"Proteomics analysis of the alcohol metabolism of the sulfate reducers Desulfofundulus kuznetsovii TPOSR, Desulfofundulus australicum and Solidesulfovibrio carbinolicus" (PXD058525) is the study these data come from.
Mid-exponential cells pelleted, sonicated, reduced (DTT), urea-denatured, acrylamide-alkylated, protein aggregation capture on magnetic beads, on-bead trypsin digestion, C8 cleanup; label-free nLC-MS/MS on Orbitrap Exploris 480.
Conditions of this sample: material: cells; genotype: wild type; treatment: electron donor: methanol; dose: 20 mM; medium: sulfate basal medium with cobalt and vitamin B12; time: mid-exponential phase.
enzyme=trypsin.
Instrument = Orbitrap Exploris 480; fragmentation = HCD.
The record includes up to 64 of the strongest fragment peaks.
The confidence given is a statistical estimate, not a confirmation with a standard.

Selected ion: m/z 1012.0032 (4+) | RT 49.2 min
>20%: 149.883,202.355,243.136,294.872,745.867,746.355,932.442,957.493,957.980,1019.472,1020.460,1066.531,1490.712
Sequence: EIYQPWHTFKDNVGISTDPIVNPNFISPHNFMMR
P(correct): 0.60
Observed mass: 4043.984 Da
Labelled peaks: 243.136 = b2, 745.867 = y12++, 932.442 = y7, 957.493 = y16++, 1019.472 = y8, 1066.531 = b18++, 1490.712 = y12